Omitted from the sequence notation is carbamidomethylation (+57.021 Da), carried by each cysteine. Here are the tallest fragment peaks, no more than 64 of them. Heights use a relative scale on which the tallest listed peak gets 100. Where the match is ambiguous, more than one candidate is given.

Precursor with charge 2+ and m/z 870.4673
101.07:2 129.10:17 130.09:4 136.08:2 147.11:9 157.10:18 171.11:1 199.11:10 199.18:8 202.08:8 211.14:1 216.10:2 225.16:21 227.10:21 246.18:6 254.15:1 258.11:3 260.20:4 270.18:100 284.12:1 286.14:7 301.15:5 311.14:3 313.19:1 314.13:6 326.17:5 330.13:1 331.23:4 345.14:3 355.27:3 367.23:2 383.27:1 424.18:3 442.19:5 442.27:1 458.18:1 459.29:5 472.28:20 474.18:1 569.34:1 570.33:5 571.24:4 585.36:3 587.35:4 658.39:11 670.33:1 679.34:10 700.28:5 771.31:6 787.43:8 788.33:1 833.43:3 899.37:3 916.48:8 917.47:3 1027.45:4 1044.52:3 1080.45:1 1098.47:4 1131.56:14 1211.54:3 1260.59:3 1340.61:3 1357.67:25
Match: GVIIPESQEEAQQALK
Reliability: 99%
Mass error: +5.7 ppm
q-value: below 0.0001
Measured neutral mass: 1738.920 Da
Order not shown by the fragments: G1-V2, P5-E6, S7-Q8
Labelled peaks:
101.07 2 imm Q
129.10 17 a2
130.09 4 y1-NH3
136.08 2 unknown
147.11 9 y1
157.10 18 b2
171.11 1 unknown
199.11 10 internal PE-CO
199.18 8 unknown
202.08 8 unknown
211.14 1 internal IP
216.10 2 internal SQ
225.16 21 unknown
227.10 21 internal PE
246.18 6 unknown
254.15 1 unknown
258.11 3 internal QE
260.20 4 y2
270.18 100 b3
284.12 1 unknown
286.14 7 unknown
301.15 5 unknown
311.14 3 unknown
313.19 1 unknown
314.13 6 internal PES
326.17 5 unknown
330.13 1 internal EEA
331.23 4 y3
345.14 3 internal ESQ
355.27 3 a4
367.23 2 unknown
383.27 1 b4
424.18 3 unknown
442.19 5 internal PESQ
442.27 1 y4-NH3
458.18 1 unknown
459.29 5 y4
472.28 20 unknown
474.18 1 internal ESQE
569.34 1 unknown
570.33 5 unknown
571.24 4 internal PESQE
585.36 3 unknown
587.35 4 y5
658.39 11 y6
670.33 1 y12-H2O++
679.34 10 y12++
700.28 5 internal PESQEE
771.31 6 unknown
787.43 8 y7
788.33 1 unknown
833.43 3 unknown
899.37 3 unknown
916.48 8 y8
917.47 3 unknown
1027.45 4 unknown
1044.52 3 unknown
1080.45 1 unknown
1098.47 4 unknown
1131.56 14 y10
1211.54 3 unknown
1260.59 3 unknown
1340.61 3 unknown
1357.67 25 y12

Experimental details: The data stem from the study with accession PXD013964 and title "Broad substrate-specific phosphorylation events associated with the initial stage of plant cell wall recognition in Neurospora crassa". The sample was obtained from Neurospora crassa. The sample: strain: FGSC 2489; genotype: wild type; medium: Vogel's salts, pre-grown on 2% sucrose; treatment: cellobiose; dose: 0.5%; time: 2 minute. The protease here was trypsin. The instrument in this experiment was Q Exactive.